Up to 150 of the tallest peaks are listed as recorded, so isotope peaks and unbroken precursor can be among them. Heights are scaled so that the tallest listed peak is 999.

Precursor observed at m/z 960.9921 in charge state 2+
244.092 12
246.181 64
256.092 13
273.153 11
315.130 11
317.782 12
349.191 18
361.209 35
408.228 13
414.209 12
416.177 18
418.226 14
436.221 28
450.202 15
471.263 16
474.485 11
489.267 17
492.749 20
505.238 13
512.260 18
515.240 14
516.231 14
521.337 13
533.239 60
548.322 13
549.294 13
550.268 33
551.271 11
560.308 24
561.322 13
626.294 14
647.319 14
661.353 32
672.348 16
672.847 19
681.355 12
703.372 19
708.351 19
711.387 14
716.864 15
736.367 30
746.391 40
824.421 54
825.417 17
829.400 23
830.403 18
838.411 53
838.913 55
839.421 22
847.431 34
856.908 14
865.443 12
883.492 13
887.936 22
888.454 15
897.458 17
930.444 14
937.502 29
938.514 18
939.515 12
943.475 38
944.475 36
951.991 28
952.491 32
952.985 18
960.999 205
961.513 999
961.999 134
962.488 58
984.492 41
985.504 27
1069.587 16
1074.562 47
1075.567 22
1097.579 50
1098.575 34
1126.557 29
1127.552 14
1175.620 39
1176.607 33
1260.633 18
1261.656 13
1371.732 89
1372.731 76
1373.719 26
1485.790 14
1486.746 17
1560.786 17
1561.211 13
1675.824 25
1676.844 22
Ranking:
  KGSYNPVTHIYTAQDVK (secure, 99%)
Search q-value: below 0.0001
Source protein: Beta-hexosaminidase subunit alpha (HEXA, P06865)
Position in protein: 224-240
Protein's organism: Homo sapiens
Fragment ions:
  244.092 QD internal
  246.181 y2
  273.153 b3
  315.130 AQD internal
  361.209 y3
  408.228 a4
  416.177 TAQD internal
  436.221 b4
  471.263 y4-H2O
  489.267 y4
  492.749 b9++
  533.239 b5-NH3
  548.322 PVTHI internal
  549.294 b10++
  550.268 b5
  551.271 b5 M+1
  560.308 y5
  647.319 b6
  661.353 y6
  672.348 b12-H2O++
  672.847 b12-NH3++
  681.355 b12++
  708.351 b13-NH3++
  711.387 PVTHIY internal
  716.864 b13++
  746.391 b7
  824.421 y7
  825.417 y7 M+1
  829.400 b15-H2O++
  838.411 b15++
  838.913 b15++ M+1
  839.421 b15++ M+2
  847.431 b8
  887.936 b16++
  888.454 y16-NH3++
  937.502 y8
  951.991 precursor-H2O++
  952.491 precursor-H2O++ M+1
  952.985 precursor-H2O++ M+2
  960.999 precursor++
  984.492 b9
  985.504 b9 M+1
  1069.587 a10
  1074.562 y9
  1075.567 y9 M+1
  1097.579 b10
  1098.575 b10 M+1
  1175.620 y10
  1260.633 b11
  1371.732 y12
  1372.731 y12 M+1
  1485.790 y13
  1560.786 b14
  1675.824 b15

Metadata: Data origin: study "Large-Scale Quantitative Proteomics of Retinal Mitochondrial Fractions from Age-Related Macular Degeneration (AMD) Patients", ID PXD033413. The biological material was derived from Homo sapiens. The sample: material: retinal pigment epithelium, organelle-enriched fraction; clinical group: early AMD (Minnesota Grading System stage 2). Proteins were subjected to digestion with trypsin. Data were collected on Orbitrap Fusion Lumos.